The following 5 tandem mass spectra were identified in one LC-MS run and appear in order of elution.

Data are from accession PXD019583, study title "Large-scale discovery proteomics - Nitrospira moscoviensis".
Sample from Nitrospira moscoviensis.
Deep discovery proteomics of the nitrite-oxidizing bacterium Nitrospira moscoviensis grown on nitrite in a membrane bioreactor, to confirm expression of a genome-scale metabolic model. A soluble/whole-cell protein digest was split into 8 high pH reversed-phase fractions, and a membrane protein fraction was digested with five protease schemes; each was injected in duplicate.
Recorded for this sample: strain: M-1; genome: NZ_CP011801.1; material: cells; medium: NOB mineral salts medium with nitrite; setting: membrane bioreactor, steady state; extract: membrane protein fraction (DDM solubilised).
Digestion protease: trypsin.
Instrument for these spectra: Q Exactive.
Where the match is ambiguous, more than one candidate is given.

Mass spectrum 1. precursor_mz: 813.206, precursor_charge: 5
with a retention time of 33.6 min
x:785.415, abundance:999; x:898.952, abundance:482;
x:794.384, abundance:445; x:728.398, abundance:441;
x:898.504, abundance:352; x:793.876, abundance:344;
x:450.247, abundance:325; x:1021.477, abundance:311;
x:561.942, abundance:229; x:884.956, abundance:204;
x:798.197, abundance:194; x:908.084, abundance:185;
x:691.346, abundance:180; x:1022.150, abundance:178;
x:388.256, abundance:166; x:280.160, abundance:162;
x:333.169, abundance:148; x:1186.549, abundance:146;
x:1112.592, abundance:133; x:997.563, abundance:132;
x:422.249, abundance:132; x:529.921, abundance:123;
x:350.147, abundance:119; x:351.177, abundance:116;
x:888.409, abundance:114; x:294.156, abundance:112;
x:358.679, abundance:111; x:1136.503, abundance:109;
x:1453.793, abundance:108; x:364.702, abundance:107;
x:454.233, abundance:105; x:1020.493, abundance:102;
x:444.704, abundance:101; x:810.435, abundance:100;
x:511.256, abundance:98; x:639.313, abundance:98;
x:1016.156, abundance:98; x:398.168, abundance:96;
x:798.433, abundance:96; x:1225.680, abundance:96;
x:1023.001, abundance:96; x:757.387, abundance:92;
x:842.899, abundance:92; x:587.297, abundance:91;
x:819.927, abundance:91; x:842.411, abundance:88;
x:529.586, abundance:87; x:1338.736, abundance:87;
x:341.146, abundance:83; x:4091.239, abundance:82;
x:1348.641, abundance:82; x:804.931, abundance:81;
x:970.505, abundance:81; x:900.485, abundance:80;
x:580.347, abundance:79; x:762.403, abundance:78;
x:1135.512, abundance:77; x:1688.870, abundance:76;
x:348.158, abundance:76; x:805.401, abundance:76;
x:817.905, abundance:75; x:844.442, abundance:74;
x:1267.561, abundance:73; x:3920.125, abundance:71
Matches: {"HVNVHEGDWVRAGEPLMDGSANPHDILDVLGPNELQK picked at isotope +3": "90%"}
Calculated monoisotopic mass: 4057.9705 Da; Source protein: DNA-directed RNA polymerase subunit beta' (rpoC, A0A0K2G9J9)
Assignments:
x:785.415, abundance:999, assignment:y7; x:898.952, abundance:482, assignment:b16^2;
x:794.384, abundance:445, assignment:b14^2+i; x:728.398, abundance:441, assignment:y6;
x:898.504, abundance:352, assignment:y8; x:793.876, abundance:344, assignment:b14^2;
x:450.247, abundance:325, assignment:b4; x:1021.477, abundance:311, assignment:b28^3;
x:561.942, abundance:229, assignment:b15^3; x:884.956, abundance:204, assignment:none;
x:798.197, abundance:194, assignment:none; x:908.084, abundance:185, assignment:none;
x:691.346, abundance:180, assignment:PHDILD internal; x:1022.150, abundance:178, assignment:none;
x:388.256, abundance:166, assignment:y3; x:280.160, abundance:162, assignment:none;
x:333.169, abundance:148, assignment:b3-18; x:1186.549, abundance:146, assignment:b22^2;
x:1112.592, abundance:133, assignment:y10; x:997.563, abundance:132, assignment:y9;
x:422.249, abundance:132, assignment:a4; x:529.921, abundance:123, assignment:b14^3+i;
x:350.147, abundance:119, assignment:PHD internal; x:351.177, abundance:116, assignment:b3;
x:888.409, abundance:114, assignment:b8; x:294.156, abundance:112, assignment:b5^2;
x:358.679, abundance:111, assignment:b6^2; x:1136.503, abundance:109, assignment:none;
x:1453.793, abundance:108, assignment:y13; x:364.702, abundance:107, assignment:y6^2;
x:454.233, abundance:105, assignment:PNEL internal; x:1020.493, abundance:102, assignment:none;
x:444.704, abundance:101, assignment:b8^2; x:810.435, abundance:100, assignment:none;
x:511.256, abundance:98, assignment:none; x:639.313, abundance:98, assignment:none;
x:1016.156, abundance:98, assignment:none; x:398.168, abundance:96, assignment:GPNE internal;
x:798.433, abundance:96, assignment:none; x:1225.680, abundance:96, assignment:y11;
x:1023.001, abundance:96, assignment:none; x:757.387, abundance:92, assignment:none;
x:842.899, abundance:92, assignment:none; x:587.297, abundance:91, assignment:b5;
x:819.927, abundance:91, assignment:none; x:842.411, abundance:88, assignment:b15^2;
x:529.586, abundance:87, assignment:b14^3; x:1338.736, abundance:87, assignment:none;
x:341.146, abundance:83, assignment:PNE internal; x:4091.239, abundance:82, assignment:none;
x:1348.641, abundance:82, assignment:none; x:804.931, abundance:81, assignment:none;
x:970.505, abundance:81, assignment:none; x:900.485, abundance:80, assignment:none;
x:580.347, abundance:79, assignment:none; x:762.403, abundance:78, assignment:none;
x:1135.512, abundance:77, assignment:none; x:1688.870, abundance:76, assignment:none;
x:348.158, abundance:76, assignment:none; x:805.401, abundance:76, assignment:none;
x:817.905, abundance:75, assignment:none; x:844.442, abundance:74, assignment:y15^2;
x:1267.561, abundance:73, assignment:none; x:3920.125, abundance:71, assignment:none

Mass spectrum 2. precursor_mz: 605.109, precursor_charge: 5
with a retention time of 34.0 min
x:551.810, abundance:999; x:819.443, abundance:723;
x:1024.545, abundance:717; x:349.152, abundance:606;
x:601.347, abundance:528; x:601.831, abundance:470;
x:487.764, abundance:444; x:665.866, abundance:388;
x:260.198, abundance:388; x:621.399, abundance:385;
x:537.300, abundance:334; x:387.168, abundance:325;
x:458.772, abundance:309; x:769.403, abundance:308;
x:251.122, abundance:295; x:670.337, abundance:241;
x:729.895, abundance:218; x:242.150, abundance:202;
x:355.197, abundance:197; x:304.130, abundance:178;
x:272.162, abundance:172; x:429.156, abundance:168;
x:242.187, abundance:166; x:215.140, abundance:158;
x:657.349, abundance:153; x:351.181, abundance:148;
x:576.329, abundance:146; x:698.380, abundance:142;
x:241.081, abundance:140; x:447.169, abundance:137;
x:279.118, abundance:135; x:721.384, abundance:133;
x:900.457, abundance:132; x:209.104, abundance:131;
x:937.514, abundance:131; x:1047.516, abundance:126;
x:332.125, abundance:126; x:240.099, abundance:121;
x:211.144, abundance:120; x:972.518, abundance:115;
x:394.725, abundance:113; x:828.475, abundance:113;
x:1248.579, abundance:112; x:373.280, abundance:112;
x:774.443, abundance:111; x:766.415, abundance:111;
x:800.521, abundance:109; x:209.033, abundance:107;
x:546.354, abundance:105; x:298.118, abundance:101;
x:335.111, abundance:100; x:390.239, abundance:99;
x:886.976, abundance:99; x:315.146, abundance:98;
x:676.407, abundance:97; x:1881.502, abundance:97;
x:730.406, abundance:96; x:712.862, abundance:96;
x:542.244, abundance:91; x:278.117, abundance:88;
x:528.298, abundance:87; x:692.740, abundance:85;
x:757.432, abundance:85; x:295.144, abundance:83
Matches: {"SNFMAYNIHAVWQQEVWAAVERSRK picked at isotope +1": "90%"}
Calculated monoisotopic mass: 3019.4875 Da; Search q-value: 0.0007; Source protein: Pyruvate:ferredoxin oxidoreductase alpha subunit (forA, A0A0K2G835)
Assignments:
x:551.810, abundance:999, assignment:y9^2; x:819.443, abundance:723, assignment:none;
x:1024.545, abundance:717, assignment:none; x:349.152, abundance:606, assignment:b3;
x:601.347, abundance:528, assignment:y10^2; x:601.831, abundance:470, assignment:none;
x:487.764, abundance:444, assignment:none; x:665.866, abundance:388, assignment:y11^2;
x:260.198, abundance:388, assignment:none; x:621.399, abundance:385, assignment:none;
x:537.300, abundance:334, assignment:none; x:387.168, abundance:325, assignment:none;
x:458.772, abundance:309, assignment:y8^2; x:769.403, abundance:308, assignment:none;
x:251.122, abundance:295, assignment:none; x:670.337, abundance:241, assignment:none;
x:729.895, abundance:218, assignment:y12^2; x:242.150, abundance:202, assignment:AAV internal;
x:355.197, abundance:197, assignment:none; x:304.130, abundance:178, assignment:none;
x:272.162, abundance:172, assignment:none; x:429.156, abundance:168, assignment:none;
x:242.187, abundance:166, assignment:none; x:215.140, abundance:158, assignment:none;
x:657.349, abundance:153, assignment:y11-17^2; x:351.181, abundance:148, assignment:none;
x:576.329, abundance:146, assignment:none; x:698.380, abundance:142, assignment:none;
x:241.081, abundance:140, assignment:none; x:447.169, abundance:137, assignment:none;
x:279.118, abundance:135, assignment:none; x:721.384, abundance:133, assignment:y12-17^2;
x:900.457, abundance:132, assignment:none; x:209.104, abundance:131, assignment:none;
x:937.514, abundance:131, assignment:none; x:1047.516, abundance:126, assignment:none;
x:332.125, abundance:126, assignment:b3-17; x:240.099, abundance:121, assignment:none;
x:211.144, abundance:120, assignment:none; x:972.518, abundance:115, assignment:none;
x:394.725, abundance:113, assignment:none; x:828.475, abundance:113, assignment:y7-17;
x:1248.579, abundance:112, assignment:b11; x:373.280, abundance:112, assignment:none;
x:774.443, abundance:111, assignment:none; x:766.415, abundance:111, assignment:none;
x:800.521, abundance:109, assignment:none; x:209.033, abundance:107, assignment:none;
x:546.354, abundance:105, assignment:y4; x:298.118, abundance:101, assignment:none;
x:335.111, abundance:100, assignment:none; x:390.239, abundance:99, assignment:y3;
x:886.976, abundance:99, assignment:y14^2; x:315.146, abundance:98, assignment:none;
x:676.407, abundance:97, assignment:none; x:1881.502, abundance:97, assignment:none;
x:730.406, abundance:96, assignment:none; x:712.862, abundance:96, assignment:none;
x:542.244, abundance:91, assignment:none; x:278.117, abundance:88, assignment:none;
x:528.298, abundance:87, assignment:none; x:692.740, abundance:85, assignment:none;
x:757.432, abundance:85, assignment:y6-17; x:295.144, abundance:83, assignment:none

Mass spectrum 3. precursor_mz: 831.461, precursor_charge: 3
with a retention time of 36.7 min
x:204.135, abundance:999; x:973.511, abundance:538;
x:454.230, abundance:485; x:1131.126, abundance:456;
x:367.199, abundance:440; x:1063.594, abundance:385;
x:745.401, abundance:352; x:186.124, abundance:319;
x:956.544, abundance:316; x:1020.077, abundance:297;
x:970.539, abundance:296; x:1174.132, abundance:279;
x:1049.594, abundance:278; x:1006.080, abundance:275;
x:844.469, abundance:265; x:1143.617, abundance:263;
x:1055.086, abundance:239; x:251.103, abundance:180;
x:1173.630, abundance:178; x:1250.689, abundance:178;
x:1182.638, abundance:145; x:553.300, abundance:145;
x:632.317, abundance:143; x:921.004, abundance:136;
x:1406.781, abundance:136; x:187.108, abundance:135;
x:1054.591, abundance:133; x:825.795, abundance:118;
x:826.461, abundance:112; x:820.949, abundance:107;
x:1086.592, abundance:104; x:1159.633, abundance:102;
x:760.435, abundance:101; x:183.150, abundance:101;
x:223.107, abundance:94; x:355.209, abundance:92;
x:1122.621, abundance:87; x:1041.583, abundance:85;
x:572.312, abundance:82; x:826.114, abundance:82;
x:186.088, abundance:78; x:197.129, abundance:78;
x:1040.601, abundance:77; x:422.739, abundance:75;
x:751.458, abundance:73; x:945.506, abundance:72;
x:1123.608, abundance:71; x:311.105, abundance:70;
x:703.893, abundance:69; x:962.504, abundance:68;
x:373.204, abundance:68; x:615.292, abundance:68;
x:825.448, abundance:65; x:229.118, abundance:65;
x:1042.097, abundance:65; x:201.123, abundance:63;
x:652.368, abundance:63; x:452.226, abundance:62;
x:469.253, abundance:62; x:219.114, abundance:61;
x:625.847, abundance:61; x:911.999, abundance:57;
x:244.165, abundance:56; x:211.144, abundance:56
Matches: {"[Formyl]-AVRNYLVELGVGANRLSVVSYGK": "85%"}
Calculated monoisotopic mass: 2491.3547 Da; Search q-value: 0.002; Source protein: Peptidoglycan-associated protein (pal, A0A0K2GHI3)
Assignments:
x:204.135, abundance:999, assignment:y2; x:973.511, abundance:538, assignment:b8;
x:454.230, abundance:485, assignment:y4; x:1131.126, abundance:456, assignment:none;
x:367.199, abundance:440, assignment:y3; x:1063.594, abundance:385, assignment:b20^2;
x:745.401, abundance:352, assignment:b6; x:186.124, abundance:319, assignment:y2-18;
x:956.544, abundance:316, assignment:none; x:1020.077, abundance:297, assignment:b19^2;
x:970.539, abundance:296, assignment:b18^2; x:1174.132, abundance:279, assignment:b22^2+i;
x:1049.594, abundance:278, assignment:none; x:1006.080, abundance:275, assignment:none;
x:844.469, abundance:265, assignment:b7; x:1143.617, abundance:263, assignment:b10;
x:1055.086, abundance:239, assignment:b20-17^2; x:251.103, abundance:180, assignment:SY internal;
x:1173.630, abundance:178, assignment:b22^2; x:1250.689, abundance:178, assignment:y12;
x:1182.638, abundance:145, assignment:none; x:553.300, abundance:145, assignment:y5;
x:632.317, abundance:143, assignment:b5; x:921.004, abundance:136, assignment:b17^2;
x:1406.781, abundance:136, assignment:y14; x:187.108, abundance:135, assignment:y2-17;
x:1054.591, abundance:133, assignment:b20-18^2; x:825.795, abundance:118, assignment:none;
x:826.461, abundance:112, assignment:b7-18; x:820.949, abundance:107, assignment:b15^2;
x:1086.592, abundance:104, assignment:b9; x:1159.633, abundance:102, assignment:none;
x:760.435, abundance:101, assignment:y15^2; x:183.150, abundance:101, assignment:none;
x:223.107, abundance:94, assignment:SY-28 internal; x:355.209, abundance:92, assignment:b3;
x:1122.621, abundance:87, assignment:y10; x:1041.583, abundance:85, assignment:none;
x:572.312, abundance:82, assignment:b10^2; x:826.114, abundance:82, assignment:none;
x:186.088, abundance:78, assignment:AN internal; x:197.129, abundance:78, assignment:none;
x:1040.601, abundance:77, assignment:none; x:422.739, abundance:75, assignment:b7^2;
x:751.458, abundance:73, assignment:none; x:945.506, abundance:72, assignment:none;
x:1123.608, abundance:71, assignment:none; x:311.105, abundance:70, assignment:none;
x:703.893, abundance:69, assignment:y14^2; x:962.504, abundance:68, assignment:none;
x:373.204, abundance:68, assignment:b6^2; x:615.292, abundance:68, assignment:b5-17;
x:825.448, abundance:65, assignment:none; x:229.118, abundance:65, assignment:VE internal;
x:1042.097, abundance:65, assignment:none; x:201.123, abundance:63, assignment:LS internal;
x:652.368, abundance:63, assignment:y6; x:452.226, abundance:62, assignment:b4-17;
x:469.253, abundance:62, assignment:b4; x:219.114, abundance:61, assignment:none;
x:625.847, abundance:61, assignment:y12^2; x:911.999, abundance:57, assignment:b17-18^2;
x:244.165, abundance:56, assignment:none; x:211.144, abundance:56, assignment:none

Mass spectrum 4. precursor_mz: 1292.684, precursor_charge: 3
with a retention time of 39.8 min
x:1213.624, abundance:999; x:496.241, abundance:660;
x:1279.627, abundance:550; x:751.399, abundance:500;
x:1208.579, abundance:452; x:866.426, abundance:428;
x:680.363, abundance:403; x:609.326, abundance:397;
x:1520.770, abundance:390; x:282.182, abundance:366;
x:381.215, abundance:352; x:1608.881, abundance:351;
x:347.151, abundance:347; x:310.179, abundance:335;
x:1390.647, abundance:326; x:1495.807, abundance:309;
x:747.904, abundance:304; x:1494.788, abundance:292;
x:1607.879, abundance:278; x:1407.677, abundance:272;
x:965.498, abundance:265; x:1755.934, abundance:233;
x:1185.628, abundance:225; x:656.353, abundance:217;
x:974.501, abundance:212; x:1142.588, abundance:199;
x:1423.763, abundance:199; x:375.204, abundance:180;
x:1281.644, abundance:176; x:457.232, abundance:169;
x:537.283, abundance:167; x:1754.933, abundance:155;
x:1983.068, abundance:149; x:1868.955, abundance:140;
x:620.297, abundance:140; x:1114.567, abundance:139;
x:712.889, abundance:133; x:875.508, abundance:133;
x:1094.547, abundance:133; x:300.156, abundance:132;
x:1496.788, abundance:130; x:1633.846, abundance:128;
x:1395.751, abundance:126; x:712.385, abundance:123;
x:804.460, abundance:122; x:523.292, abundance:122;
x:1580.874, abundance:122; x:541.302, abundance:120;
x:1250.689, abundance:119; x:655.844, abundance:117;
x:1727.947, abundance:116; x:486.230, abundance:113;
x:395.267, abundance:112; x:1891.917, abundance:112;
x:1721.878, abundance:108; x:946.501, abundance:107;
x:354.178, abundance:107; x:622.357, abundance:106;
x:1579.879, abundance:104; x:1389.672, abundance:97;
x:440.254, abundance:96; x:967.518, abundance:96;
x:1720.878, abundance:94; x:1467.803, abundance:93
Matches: {"VVEEYPRTPAAPLALFNLGNSLLQANEVDAAIDAYK picked at isotope +3": "90%", "VVEEYPRTPAAPLALFN[Deamidated]LGNSLLQANEVDAAIDAYK picked at isotope +2": "10%"}
The extra dalton could be deamidation or an isotope peak.
Calculated monoisotopic mass: 3871.9996 Da; Source protein: Uncharacterized protein (NITMOv2_3779, A0A0K2GGT6)
Assignments (best match):
x:1213.624, abundance:999, assignment:b11; x:496.241, abundance:660, assignment:y4;
x:1279.627, abundance:550, assignment:y12; x:751.399, abundance:500, assignment:y7;
x:1208.579, abundance:452, assignment:y11; x:866.426, abundance:428, assignment:y8;
x:680.363, abundance:403, assignment:y6; x:609.326, abundance:397, assignment:y5;
x:1520.770, abundance:390, assignment:y14; x:282.182, abundance:366, assignment:APL internal;
x:381.215, abundance:352, assignment:y3; x:1608.881, abundance:351, assignment:b15+i;
x:347.151, abundance:347, assignment:none; x:310.179, abundance:335, assignment:y2;
x:1390.647, abundance:326, assignment:y13-17; x:1495.807, abundance:309, assignment:b28-17^2;
x:747.904, abundance:304, assignment:b14^2; x:1494.788, abundance:292, assignment:b14;
x:1607.879, abundance:278, assignment:b15; x:1407.677, abundance:272, assignment:y13;
x:965.498, abundance:265, assignment:y9; x:1755.934, abundance:233, assignment:b16+i;
x:1185.628, abundance:225, assignment:a11; x:656.353, abundance:217, assignment:none;
x:974.501, abundance:212, assignment:b8; x:1142.588, abundance:199, assignment:b10;
x:1423.763, abundance:199, assignment:b13; x:375.204, abundance:180, assignment:LFN internal;
x:1281.644, abundance:176, assignment:none; x:457.232, abundance:169, assignment:b4;
x:537.283, abundance:167, assignment:none; x:1754.933, abundance:155, assignment:b16;
x:1983.068, abundance:149, assignment:none; x:1868.955, abundance:140, assignment:none;
x:620.297, abundance:140, assignment:b5; x:1114.567, abundance:139, assignment:none;
x:712.889, abundance:133, assignment:b13^2+i; x:875.508, abundance:133, assignment:none;
x:1094.547, abundance:133, assignment:y10; x:300.156, abundance:132, assignment:AID internal;
x:1496.788, abundance:130, assignment:none; x:1633.846, abundance:128, assignment:y15;
x:1395.751, abundance:126, assignment:none; x:712.385, abundance:123, assignment:b13^2;
x:804.460, abundance:122, assignment:none; x:523.292, abundance:122, assignment:none;
x:1580.874, abundance:122, assignment:a15+i; x:541.302, abundance:120, assignment:none;
x:1250.689, abundance:119, assignment:none; x:655.844, abundance:117, assignment:b12^2;
x:1727.947, abundance:116, assignment:none; x:486.230, abundance:113, assignment:none;
x:395.267, abundance:112, assignment:PLAL internal; x:1891.917, abundance:112, assignment:y18;
x:1721.878, abundance:108, assignment:y16+i; x:946.501, abundance:107, assignment:a8;
x:354.178, abundance:107, assignment:none; x:622.357, abundance:106, assignment:none;
x:1579.879, abundance:104, assignment:a15; x:1389.672, abundance:97, assignment:y13-18;
x:440.254, abundance:96, assignment:none; x:967.518, abundance:96, assignment:none;
x:1720.878, abundance:94, assignment:y16; x:1467.803, abundance:93, assignment:none

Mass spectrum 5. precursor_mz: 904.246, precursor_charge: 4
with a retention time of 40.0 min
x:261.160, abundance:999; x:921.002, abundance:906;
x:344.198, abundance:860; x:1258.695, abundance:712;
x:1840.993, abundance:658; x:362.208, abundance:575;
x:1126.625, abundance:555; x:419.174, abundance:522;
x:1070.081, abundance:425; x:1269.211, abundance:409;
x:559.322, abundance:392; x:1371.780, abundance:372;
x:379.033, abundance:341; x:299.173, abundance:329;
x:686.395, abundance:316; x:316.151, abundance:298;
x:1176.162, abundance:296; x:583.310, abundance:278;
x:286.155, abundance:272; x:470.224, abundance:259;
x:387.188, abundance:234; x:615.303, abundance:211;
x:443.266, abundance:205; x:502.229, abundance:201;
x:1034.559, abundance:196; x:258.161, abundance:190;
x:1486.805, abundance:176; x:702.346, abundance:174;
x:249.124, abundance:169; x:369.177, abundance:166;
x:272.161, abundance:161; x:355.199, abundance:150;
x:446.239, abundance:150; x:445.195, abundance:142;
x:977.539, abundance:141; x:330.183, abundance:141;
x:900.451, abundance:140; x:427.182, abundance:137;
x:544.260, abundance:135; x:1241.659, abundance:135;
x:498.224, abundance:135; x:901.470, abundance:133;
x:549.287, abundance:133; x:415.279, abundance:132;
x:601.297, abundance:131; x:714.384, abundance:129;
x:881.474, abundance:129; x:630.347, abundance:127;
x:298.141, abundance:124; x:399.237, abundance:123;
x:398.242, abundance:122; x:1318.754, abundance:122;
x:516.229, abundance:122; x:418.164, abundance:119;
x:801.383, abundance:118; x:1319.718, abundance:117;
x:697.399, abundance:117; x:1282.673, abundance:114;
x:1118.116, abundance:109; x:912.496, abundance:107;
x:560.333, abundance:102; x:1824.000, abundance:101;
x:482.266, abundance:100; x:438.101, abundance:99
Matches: {"LFTVADLSEVWVIANIPEKDIPFIRADIGGANK picked at isotope +2": "99%"}
Calculated monoisotopic mass: 3610.9399 Da; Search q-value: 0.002; Source protein: Putative Heavy metal efflux system, membrane fusion protein (NITMOv2_2615, A0A0K2GDK0)
Assignments:
x:261.160, abundance:999, assignment:b2; x:921.002, abundance:906, assignment:y17^2;
x:344.198, abundance:860, assignment:b3-18; x:1258.695, abundance:712, assignment:y12;
x:1840.993, abundance:658, assignment:y17; x:362.208, abundance:575, assignment:b3;
x:1126.625, abundance:555, assignment:y21^2; x:419.174, abundance:522, assignment:none;
x:1070.081, abundance:425, assignment:y20^2; x:1269.211, abundance:409, assignment:y23^2;
x:559.322, abundance:392, assignment:y6; x:1371.780, abundance:372, assignment:y13;
x:379.033, abundance:341, assignment:none; x:299.173, abundance:329, assignment:IAN internal;
x:686.395, abundance:316, assignment:y13^2; x:316.151, abundance:298, assignment:DLS internal;
x:1176.162, abundance:296, assignment:y22^2; x:583.310, abundance:278, assignment:PEKDI internal;
x:286.155, abundance:272, assignment:VW internal; x:470.224, abundance:259, assignment:PEKD internal;
x:387.188, abundance:234, assignment:TVAD internal; x:615.303, abundance:211, assignment:none;
x:443.266, abundance:205, assignment:b4-18; x:502.229, abundance:201, assignment:SEVW internal;
x:1034.559, abundance:196, assignment:y19^2; x:258.161, abundance:190, assignment:VW-28 internal;
x:1486.805, abundance:176, assignment:y14; x:702.346, abundance:174, assignment:none;
x:249.124, abundance:169, assignment:FT internal; x:369.177, abundance:166, assignment:none;
x:272.161, abundance:161, assignment:TVA internal; x:355.199, abundance:150, assignment:PEK internal;
x:446.239, abundance:150, assignment:y5; x:445.195, abundance:142, assignment:DLSE internal;
x:977.539, abundance:141, assignment:y18^2; x:330.183, abundance:141, assignment:none;
x:900.451, abundance:140, assignment:none; x:427.182, abundance:137, assignment:none;
x:544.260, abundance:135, assignment:none; x:1241.659, abundance:135, assignment:y12-17;
x:498.224, abundance:135, assignment:none; x:901.470, abundance:133, assignment:none;
x:549.287, abundance:133, assignment:none; x:415.279, abundance:132, assignment:none;
x:601.297, abundance:131, assignment:none; x:714.384, abundance:129, assignment:none;
x:881.474, abundance:129, assignment:none; x:630.347, abundance:127, assignment:none;
x:298.141, abundance:124, assignment:DLS-18 internal; x:399.237, abundance:123, assignment:WVI internal;
x:398.242, abundance:122, assignment:VIAN internal; x:1318.754, abundance:122, assignment:none;
x:516.229, abundance:122, assignment:none; x:418.164, abundance:119, assignment:none;
x:801.383, abundance:118, assignment:none; x:1319.718, abundance:117, assignment:none;
x:697.399, abundance:117, assignment:none; x:1282.673, abundance:114, assignment:none;
x:1118.116, abundance:109, assignment:y21-17^2; x:912.496, abundance:107, assignment:y17-17^2;
x:560.333, abundance:102, assignment:none; x:1824.000, abundance:101, assignment:none;
x:482.266, abundance:100, assignment:none; x:438.101, abundance:99, assignment:none